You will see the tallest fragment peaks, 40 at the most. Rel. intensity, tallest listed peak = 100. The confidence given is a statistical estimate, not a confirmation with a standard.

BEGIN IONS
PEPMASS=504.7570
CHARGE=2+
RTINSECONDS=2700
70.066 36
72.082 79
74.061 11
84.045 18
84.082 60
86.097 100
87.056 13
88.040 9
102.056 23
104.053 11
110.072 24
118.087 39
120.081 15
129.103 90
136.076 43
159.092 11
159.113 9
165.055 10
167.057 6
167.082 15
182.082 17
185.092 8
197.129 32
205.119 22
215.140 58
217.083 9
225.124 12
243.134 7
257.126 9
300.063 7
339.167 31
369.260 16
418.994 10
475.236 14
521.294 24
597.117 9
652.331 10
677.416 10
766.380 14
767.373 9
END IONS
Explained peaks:
86.097  imm(L/I)
72.082  imm(V)
84.082  imm(K-NH3)
215.140  a2
118.087  y1
339.167  b3-H2O
521.294  y5
102.056  a1
205.119  y2
84.045  imm(E-H2O)
766.380  y7
475.236  int. NMKT
87.056  imm(N)
225.124  b2-H2O
104.053  imm(M)
74.061  imm(T)
652.331  y6
243.134  b2
Top candidate: ELNMKTSSV
Estimated confidence: 0.99
Competing matches: none
Molecular formula: C41H73N11O16S; Explained intensity: 58%; Cleavages seen: 5 of 8; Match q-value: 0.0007; Taxon: Homo sapiens; Neutral mass: 1007.499 Da; Stretches of unproven order: E1-L2, K5-S7

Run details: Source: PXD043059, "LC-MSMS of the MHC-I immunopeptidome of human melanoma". Sample: Homo sapiens. No protease digestion was performed before the peptides were measured. The data come from orbitrap.